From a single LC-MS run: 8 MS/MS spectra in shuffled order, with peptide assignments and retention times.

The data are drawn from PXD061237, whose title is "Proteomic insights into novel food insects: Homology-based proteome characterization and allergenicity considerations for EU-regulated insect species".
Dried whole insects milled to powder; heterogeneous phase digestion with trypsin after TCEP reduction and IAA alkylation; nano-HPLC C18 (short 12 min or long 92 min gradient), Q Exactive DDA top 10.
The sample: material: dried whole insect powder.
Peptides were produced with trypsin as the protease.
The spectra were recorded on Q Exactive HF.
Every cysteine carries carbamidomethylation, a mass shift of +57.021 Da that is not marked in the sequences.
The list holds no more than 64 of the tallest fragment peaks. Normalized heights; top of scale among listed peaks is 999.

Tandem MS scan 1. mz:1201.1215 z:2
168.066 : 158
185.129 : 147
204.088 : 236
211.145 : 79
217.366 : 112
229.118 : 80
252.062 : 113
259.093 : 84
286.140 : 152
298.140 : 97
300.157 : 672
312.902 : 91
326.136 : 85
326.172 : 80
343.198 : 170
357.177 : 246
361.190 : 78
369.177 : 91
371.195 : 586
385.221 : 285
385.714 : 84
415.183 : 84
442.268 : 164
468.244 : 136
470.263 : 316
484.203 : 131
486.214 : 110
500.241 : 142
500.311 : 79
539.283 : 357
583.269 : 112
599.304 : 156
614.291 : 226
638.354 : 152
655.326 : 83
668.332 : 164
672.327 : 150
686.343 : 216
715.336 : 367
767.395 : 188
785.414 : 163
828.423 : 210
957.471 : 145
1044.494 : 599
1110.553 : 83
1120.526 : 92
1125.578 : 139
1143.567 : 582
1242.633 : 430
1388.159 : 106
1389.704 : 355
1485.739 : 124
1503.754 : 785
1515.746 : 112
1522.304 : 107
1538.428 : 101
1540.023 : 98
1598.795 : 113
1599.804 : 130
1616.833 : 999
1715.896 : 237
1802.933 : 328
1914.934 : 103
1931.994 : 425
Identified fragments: 385.221 -> y3+; 500.241 -> y4+; 614.291 -> y6+; 715.336 -> y7+; 828.423 -> y8+; 957.471 -> y9+; 1044.494 -> y10+; 1143.567 -> y11+; 1242.633 -> y12+; 1389.704 -> y13+; 1503.754 -> y14+; 1616.833 -> y15+; 1715.896 -> y16+; 1802.933 -> y17+; 1931.994 -> y18+; 185.129 -> b2+; 300.157 -> b3+; 371.195 -> b4+; 470.263 -> b5+; 599.304 -> b6+; 686.343 -> b7+; 785.414 -> b8+; 1485.739 -> y14-H2O+; 1599.804 -> y15-NH3+; 1914.934 -> y18-NH3+; 668.332 -> b7-H2O+; 767.395 -> b8-H2O+; 343.198 -> a4+; 442.268 -> a5+; 229.118 -> internal-ID; 286.140 -> internal-DAV; 361.190 -> internal-NFV; 415.183 -> internal-DAVE
Sequence: AIDAVESVINFVVSEITGGDHTK
Conf.: 0.99
Lower-ranked matches: none found
Eluted at 73.6 min

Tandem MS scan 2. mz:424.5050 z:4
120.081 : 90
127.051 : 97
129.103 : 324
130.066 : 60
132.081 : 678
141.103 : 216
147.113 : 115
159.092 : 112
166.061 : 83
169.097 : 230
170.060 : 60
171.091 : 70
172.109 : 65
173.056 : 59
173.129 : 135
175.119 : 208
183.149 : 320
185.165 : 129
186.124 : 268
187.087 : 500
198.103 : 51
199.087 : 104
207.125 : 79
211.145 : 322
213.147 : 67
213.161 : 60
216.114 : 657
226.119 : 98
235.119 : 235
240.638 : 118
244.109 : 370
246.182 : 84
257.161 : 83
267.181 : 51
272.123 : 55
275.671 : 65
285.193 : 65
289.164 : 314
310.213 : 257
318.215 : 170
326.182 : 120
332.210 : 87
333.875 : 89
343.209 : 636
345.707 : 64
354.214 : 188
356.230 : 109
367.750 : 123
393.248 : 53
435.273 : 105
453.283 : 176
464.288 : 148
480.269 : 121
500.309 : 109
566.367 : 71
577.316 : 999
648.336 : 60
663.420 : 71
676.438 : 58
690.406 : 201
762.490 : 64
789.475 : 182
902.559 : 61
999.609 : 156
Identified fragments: 175.119 -> y1+; 343.209 -> y3+; 172.109 -> y3++; 480.269 -> y4+; 240.638 -> y4++; 577.316 -> y5+; 289.164 -> y5++; 690.406 -> y6+; 345.707 -> y6++; 789.475 -> y7+; 902.559 -> y8+; 999.609 -> y9+; 500.309 -> y9++; 333.875 -> y9+++; 244.109 -> b2+; 326.182 -> y3-NH3+; 216.114 -> a2+; 141.103 -> internal-PA-CO; 169.097 -> internal-PA; 183.149 -> internal-PL-CO; 185.165 -> internal-LV-CO; 186.124 -> internal-GK; 207.125 -> internal-PH-CO; 211.145 -> internal-PL; 213.161 -> internal-LV; 226.119 -> internal-PAG; 235.119 -> internal-PH; 257.161 -> internal-AGK; 285.193 -> internal-GKV; 310.213 -> internal-VPL; 354.214 -> internal-PAGK; 356.230 -> internal-AGKV; 453.283 -> internal-PAGKV; 159.092 -> imm(W)
Sequence: GWPAGKVPLVLPHPAR
Conf.: 0.99
Lower-ranked matches: none found
Eluted at 33.7 min

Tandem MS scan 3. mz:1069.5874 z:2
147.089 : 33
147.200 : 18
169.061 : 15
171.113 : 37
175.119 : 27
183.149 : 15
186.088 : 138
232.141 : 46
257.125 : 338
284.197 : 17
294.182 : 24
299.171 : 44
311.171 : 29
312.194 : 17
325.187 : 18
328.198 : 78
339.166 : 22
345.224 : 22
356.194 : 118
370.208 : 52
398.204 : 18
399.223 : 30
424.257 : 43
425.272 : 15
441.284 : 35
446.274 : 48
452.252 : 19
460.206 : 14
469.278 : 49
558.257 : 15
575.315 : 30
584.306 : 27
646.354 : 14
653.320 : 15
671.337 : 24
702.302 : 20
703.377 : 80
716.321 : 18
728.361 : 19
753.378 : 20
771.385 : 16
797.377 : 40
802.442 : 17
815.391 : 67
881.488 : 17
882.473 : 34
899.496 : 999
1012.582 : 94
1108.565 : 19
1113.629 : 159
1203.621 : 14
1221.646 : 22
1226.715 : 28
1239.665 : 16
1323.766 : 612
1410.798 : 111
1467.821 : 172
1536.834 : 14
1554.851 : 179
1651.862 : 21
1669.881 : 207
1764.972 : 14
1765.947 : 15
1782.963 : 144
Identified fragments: 175.119 -> y1+; 232.141 -> y2+; 345.224 -> y3+; 446.274 -> y4+; 575.315 -> y5+; 646.354 -> y6+; 703.377 -> y7+; 802.442 -> y8+; 899.496 -> y9+; 1012.582 -> y10+; 1113.629 -> y11+; 1226.715 -> y12+; 1323.766 -> y13+; 1410.798 -> y14+; 1467.821 -> y15+; 1554.851 -> y16+; 1669.881 -> y17+; 1782.963 -> y18+; 186.088 -> b2+; 257.125 -> b3+; 356.194 -> b4+; 469.278 -> b5+; 584.306 -> b6+; 671.337 -> b7+; 728.361 -> b8+; 815.391 -> b9+; 1239.665 -> b13+; 328.198 -> y3-NH3+; 881.488 -> y9-H2O+; 882.473 -> y9-NH3+; 1536.834 -> y16-H2O+; 1651.862 -> y17-H2O+; 1765.947 -> y18-NH3+; 169.061 -> b2-NH3+; 339.166 -> b4-NH3+; 452.252 -> b5-NH3+; 797.377 -> b9-H2O+; 1108.565 -> b12-H2O+; 1221.646 -> b13-H2O+; 441.284 -> a5+; 171.113 -> internal-AV; 284.197 -> internal-AVL; 294.182 -> internal-PIT-H2O; 299.171 -> internal-QAV; 312.194 -> internal-PIT; 325.187 -> internal-PVGA; 399.223 -> internal-AVLD
Sequence: GQAVLDSGSPITIPVGAETLGR
Conf.: 0.99
Lower-ranked matches: none found
Eluted at 46.2 min

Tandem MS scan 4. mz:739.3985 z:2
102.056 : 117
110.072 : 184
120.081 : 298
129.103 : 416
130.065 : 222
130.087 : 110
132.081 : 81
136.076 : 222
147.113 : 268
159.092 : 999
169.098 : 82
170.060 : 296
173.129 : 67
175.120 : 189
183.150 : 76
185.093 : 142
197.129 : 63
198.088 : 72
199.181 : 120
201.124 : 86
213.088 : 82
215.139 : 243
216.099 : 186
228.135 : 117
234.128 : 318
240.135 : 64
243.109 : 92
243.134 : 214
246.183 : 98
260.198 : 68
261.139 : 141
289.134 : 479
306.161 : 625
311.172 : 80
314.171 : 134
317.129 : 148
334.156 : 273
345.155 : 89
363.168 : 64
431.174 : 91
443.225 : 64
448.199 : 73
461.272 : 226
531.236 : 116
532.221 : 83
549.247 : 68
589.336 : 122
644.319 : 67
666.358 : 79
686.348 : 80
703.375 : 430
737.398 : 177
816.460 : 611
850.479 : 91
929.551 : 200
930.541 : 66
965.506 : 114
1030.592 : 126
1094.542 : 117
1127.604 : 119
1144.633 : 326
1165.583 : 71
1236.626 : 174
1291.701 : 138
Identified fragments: 147.113 -> y1+; 246.183 -> y2+; 461.272 -> y4+; 589.336 -> y5+; 703.375 -> y6+; 816.460 -> y7+; 929.551 -> y8+; 1030.592 -> y9+; 1144.633 -> y10+; 1291.701 -> y11+; 334.156 -> b2+; 448.199 -> b3+; 549.247 -> b4+; 129.103 -> y1-H2O+; 130.087 -> y1-NH3+; 686.348 -> y6-NH3+; 1127.604 -> y10-NH3+; 431.174 -> b3-NH3+; 531.236 -> b4-H2O+; 532.221 -> b4-NH3+; 644.319 -> b5-H2O+; 306.161 -> a2+; 197.129 -> internal-TI-H2O; 198.088 -> internal-NT-H2O; 215.139 -> internal-TI; 216.099 -> internal-NT; 228.135 -> internal-IN; 243.109 -> internal-NQ; 345.155 -> internal-FNT-H2O; 363.168 -> internal-FNT; 443.225 -> internal-INQS; 120.081 -> imm(F); 159.092 -> imm(W)
Sequence: WFNTIINQSQVK
Conf.: 0.99
Lower-ranked matches: none found
Eluted at 37.2 min

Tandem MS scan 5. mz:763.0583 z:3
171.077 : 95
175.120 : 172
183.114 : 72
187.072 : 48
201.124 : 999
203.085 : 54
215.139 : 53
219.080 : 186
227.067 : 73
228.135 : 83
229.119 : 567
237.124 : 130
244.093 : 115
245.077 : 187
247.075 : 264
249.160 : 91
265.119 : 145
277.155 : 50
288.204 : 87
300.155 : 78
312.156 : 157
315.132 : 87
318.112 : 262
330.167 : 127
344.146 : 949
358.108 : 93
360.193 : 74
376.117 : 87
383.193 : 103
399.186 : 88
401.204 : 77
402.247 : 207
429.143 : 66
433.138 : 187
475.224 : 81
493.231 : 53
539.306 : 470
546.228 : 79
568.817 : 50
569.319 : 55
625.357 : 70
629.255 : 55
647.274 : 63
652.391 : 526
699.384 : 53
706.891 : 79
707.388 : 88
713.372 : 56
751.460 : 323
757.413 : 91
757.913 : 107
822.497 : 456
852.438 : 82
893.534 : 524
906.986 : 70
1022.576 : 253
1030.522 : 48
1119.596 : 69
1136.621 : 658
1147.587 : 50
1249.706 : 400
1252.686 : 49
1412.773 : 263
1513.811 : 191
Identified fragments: 175.120 -> y1+; 288.204 -> y2+; 402.247 -> y3+; 539.306 -> y4+; 652.391 -> y5+; 751.460 -> y6+; 822.497 -> y7+; 893.534 -> y8+; 1022.576 -> y9+; 1136.621 -> y10+; 568.817 -> y10++; 1249.706 -> y11+; 625.357 -> y11++; 1412.773 -> y12+; 706.891 -> y12++; 1513.811 -> y13+; 757.413 -> y13++; 906.986 -> y16++; 229.119 -> b2+; 344.146 -> b3+; 546.228 -> b5+; 1119.596 -> y10-NH3+; 201.124 -> a2+; 187.072 -> internal-AD; 203.085 -> internal-MA; 215.139 -> internal-LT; 219.080 -> internal-DM-CO; 227.067 -> internal-ED-H2O; 228.135 -> internal-LN; 237.124 -> internal-TY-CO; 244.093 -> internal-NE; 245.077 -> internal-ED; 247.075 -> internal-DM; 249.160 -> internal-YL-CO; 265.119 -> internal-TY; 277.155 -> internal-YL; 300.155 -> internal-ADL; 312.156 -> internal-DLT-H2O; 315.132 -> internal-NEA; 318.112 -> internal-DMA; 330.167 -> internal-DLT; 358.108 -> internal-EDM-H2O; 376.117 -> internal-EDM; 401.204 -> internal-ADLT; 433.138 -> internal-DMAD; 493.231 -> internal-DLTY; 569.319 -> y10++ M+1; 707.388 -> y12++ M+1; 757.913 -> y13++ M+1
Sequence: VEDMADLTYLNEAAVLHNLR
Conf.: 0.99
Lower-ranked matches: none found
Eluted at 47.4 min

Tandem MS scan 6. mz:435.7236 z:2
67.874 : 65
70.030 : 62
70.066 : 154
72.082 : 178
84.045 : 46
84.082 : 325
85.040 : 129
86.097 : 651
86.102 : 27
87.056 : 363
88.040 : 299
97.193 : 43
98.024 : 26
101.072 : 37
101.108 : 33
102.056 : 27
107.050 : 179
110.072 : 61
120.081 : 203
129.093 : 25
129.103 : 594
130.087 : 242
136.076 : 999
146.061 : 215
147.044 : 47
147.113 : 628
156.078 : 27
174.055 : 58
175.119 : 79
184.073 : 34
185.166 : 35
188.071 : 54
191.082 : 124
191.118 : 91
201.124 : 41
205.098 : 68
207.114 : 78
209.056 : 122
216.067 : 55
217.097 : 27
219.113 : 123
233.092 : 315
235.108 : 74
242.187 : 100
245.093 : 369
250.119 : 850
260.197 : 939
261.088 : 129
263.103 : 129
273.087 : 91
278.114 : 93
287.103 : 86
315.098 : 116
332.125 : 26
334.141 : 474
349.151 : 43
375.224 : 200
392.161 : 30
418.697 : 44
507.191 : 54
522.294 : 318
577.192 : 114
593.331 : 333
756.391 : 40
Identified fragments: 147.113 -> y1+; 260.197 -> y2+; 375.224 -> y3+; 522.294 -> y4+; 593.331 -> y5+; 756.391 -> y6+; 278.114 -> b2+; 349.151 -> b3+; 129.103 -> y1-H2O+; 130.087 -> y1-NH3+; 242.187 -> y2-H2O+; 261.088 -> b2-NH3+; 332.125 -> b3-NH3+; 87.056 -> a1+; 250.119 -> a2+; 191.118 -> internal-AF-CO; 207.114 -> internal-YA-CO; 219.113 -> internal-AF; 235.108 -> internal-YA; 263.103 -> internal-FD; 334.141 -> internal-AFD; 84.082 -> imm(K-NH3); 86.097 -> imm(L/I); 88.040 -> imm(D); 101.108 -> imm(K); 120.081 -> imm(F); 136.076 -> imm(Y)
Sequence: NYAFDLK
Conf.: 0.99
Lower-ranked matches: none found
Eluted at 27.4 min

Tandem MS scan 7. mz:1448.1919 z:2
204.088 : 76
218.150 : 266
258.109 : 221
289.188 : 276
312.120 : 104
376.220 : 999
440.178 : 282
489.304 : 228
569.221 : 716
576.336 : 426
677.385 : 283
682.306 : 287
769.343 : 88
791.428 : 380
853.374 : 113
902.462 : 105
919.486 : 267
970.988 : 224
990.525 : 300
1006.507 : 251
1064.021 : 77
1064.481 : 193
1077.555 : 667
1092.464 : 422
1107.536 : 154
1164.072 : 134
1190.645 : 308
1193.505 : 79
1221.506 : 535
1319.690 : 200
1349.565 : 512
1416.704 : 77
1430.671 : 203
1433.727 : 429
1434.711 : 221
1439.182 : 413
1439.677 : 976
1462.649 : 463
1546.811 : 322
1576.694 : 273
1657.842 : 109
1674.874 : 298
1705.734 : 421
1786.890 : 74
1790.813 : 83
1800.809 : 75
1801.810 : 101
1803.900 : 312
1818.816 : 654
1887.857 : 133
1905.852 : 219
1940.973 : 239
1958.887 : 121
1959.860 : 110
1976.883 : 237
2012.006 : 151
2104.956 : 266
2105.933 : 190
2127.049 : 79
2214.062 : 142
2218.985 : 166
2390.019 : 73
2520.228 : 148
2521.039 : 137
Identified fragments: 218.150 -> y2+; 289.188 -> y3+; 376.220 -> y4+; 489.304 -> y5+; 576.336 -> y6+; 677.385 -> y7+; 791.428 -> y8+; 919.486 -> y9+; 990.525 -> y10+; 1077.555 -> y11+; 1190.645 -> y12+; 1319.690 -> y13+; 1433.727 -> y14+; 1546.811 -> y15+; 1674.874 -> y16+; 1803.900 -> y17+; 902.462 -> y17++; 1940.973 -> y18+; 970.988 -> y18++; 2012.006 -> y19+; 1006.507 -> y19++; 2127.049 -> y20+; 1064.021 -> y20++; 2214.062 -> y21+; 1107.536 -> y21++; 1164.072 -> y22++; 312.120 -> b3+; 440.178 -> b4+; 569.221 -> b5+; 682.306 -> b6+; 769.343 -> b7+; 1092.464 -> b10+; 1221.506 -> b11+; 1349.565 -> b12+; 1462.649 -> b13+; 1576.694 -> b14+; 1705.734 -> b15+; 853.374 -> b15++; 1818.816 -> b16+; 1905.852 -> b17+; 1976.883 -> b18+; 2104.956 -> b19+; 2218.985 -> b20+; 1416.704 -> y14-NH3+; 1657.842 -> y16-NH3+; 1786.890 -> y17-NH3+; 1800.809 -> b16-H2O+; 1958.887 -> b18-H2O+; 1959.860 -> b18-NH3+; 1193.505 -> a11+; 1790.813 -> a16+; 1439.182 -> p-H2O++; 1439.677 -> p-NH3++; 258.109 -> internal-EQ; 1801.810 -> b16-H2O+ M+1
Sequence: (-17.03)-QAEQELSDAHEQLNELSAQNTSISAAK
Conf.: 0.99
Lower-ranked matches: none found
Eluted at 40.0 min

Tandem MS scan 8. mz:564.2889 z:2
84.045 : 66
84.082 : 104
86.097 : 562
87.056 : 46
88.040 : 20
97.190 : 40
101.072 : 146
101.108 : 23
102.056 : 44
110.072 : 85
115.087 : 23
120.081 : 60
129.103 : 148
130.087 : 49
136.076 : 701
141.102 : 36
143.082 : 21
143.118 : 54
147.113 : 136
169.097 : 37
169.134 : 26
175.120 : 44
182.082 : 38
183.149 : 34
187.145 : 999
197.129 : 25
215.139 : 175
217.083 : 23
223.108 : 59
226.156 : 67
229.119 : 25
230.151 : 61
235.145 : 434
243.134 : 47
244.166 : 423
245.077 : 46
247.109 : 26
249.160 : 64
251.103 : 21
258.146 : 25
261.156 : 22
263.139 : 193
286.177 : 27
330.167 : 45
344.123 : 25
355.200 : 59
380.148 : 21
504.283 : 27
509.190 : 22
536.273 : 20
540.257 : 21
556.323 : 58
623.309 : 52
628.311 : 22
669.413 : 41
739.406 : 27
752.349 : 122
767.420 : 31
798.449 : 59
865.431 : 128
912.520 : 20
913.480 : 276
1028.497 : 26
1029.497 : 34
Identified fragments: 147.113 -> y1+; 244.166 -> y2+; 536.273 -> y4+; 623.309 -> y5+; 752.349 -> y6+; 865.431 -> y7+; 1028.497 -> y8+; 263.139 -> b2+; 129.103 -> y1-H2O+; 130.087 -> y1-NH3+; 226.156 -> y2-H2O+; 355.200 -> y3-H2O+; 235.145 -> a2+; 217.083 -> internal-ES; 223.108 -> internal-SY-CO; 243.134 -> internal-IE; 251.103 -> internal-SY; 380.148 -> internal-ESY; 509.190 -> internal-ESYE; 84.045 -> imm(E-H2O); 84.082 -> imm(K-NH3); 86.097 -> imm(L/I); 101.108 -> imm(K); 102.056 -> imm(E); 136.076 -> imm(Y); 1029.497 -> y8+ M+1
Sequence: VYIESYEPK
Conf.: 0.99
Lower-ranked matches: none found
Likely interfering peptide: TIDEINRPAV, charge 2, m/z 564.31; its peaks: 215.139 -> b2+; 286.177 -> y3+; 330.167 -> b3+; 556.323 -> y5+; 798.449 -> y7+; 913.480 -> y8+
Eluted at 25.3 min